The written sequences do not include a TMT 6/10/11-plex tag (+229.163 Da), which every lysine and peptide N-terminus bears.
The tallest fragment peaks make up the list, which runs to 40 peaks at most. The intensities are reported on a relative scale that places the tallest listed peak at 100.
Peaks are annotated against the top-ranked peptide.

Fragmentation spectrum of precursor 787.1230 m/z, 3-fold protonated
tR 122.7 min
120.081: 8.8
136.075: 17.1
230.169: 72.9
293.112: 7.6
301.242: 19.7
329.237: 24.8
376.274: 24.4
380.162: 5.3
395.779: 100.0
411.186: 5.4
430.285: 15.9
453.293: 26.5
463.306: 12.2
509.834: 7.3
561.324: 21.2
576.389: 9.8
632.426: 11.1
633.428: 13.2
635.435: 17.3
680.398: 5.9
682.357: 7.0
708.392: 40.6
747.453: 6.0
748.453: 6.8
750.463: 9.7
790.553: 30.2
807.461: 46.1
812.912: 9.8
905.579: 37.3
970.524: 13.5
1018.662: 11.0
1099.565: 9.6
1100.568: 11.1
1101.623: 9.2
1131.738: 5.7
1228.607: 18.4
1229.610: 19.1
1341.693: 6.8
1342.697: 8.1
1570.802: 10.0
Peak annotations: y(3)^2 at 395.779 | intact tag at 230.169 | b(5) at 807.461 | b(4) at 708.392 | y(4) at 905.579 | y(3) at 790.553 | y(4)^2 at 453.293 | b(1) at 329.237 | y(1) at 376.274 | b(3) at 561.324 | a(1) at 301.242 | b(8) iso1 at 1229.610 | b(8) at 1228.607 | immonium Y at 136.075 | b(2) at 430.285 | b(6) at 970.524 | b(7) iso1 at 1100.568 | y(5) at 1018.662 | b(7) at 1099.565 | immonium F at 120.081 | b(9) iso1 at 1342.697 | YE internal at 293.112 | y(5)^2 at 509.834 | b(9) at 1341.693 | a(4) at 680.398 | y(6) at 1131.738 | TMF internal at 380.162
Best match: VTMFVYEELIDGKK (99%)
Modified residues: only the fixed ones
Chemical formula: C101[13C]12H182N19[15N]3O29S
Theoretical neutral mass: 2358.3477 Da
Matched intensity: 83%
Bond coverage: 12 of 13
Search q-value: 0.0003
Protein match: Glycerol-3-phosphate dehydrogenase [NAD(+)], cytoplasmic (Gpdh1, P13706)
Protein positions: 37-50
Precursor neutral mass: 2358.347 Da
Residues whose order the peaks leave open: G12-K13

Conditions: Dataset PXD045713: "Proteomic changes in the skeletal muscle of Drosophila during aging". This sample is of Drosophila melanogaster origin. Sample conditions: run type: fraction series; strain: w1118; material: thorax (skeletal muscle), male; mixed conditions: age 1 week and 8 weeks; fraction: 4. Digest: trypsin. Spectra from Orbitrap Fusion, fragmentation method HCD.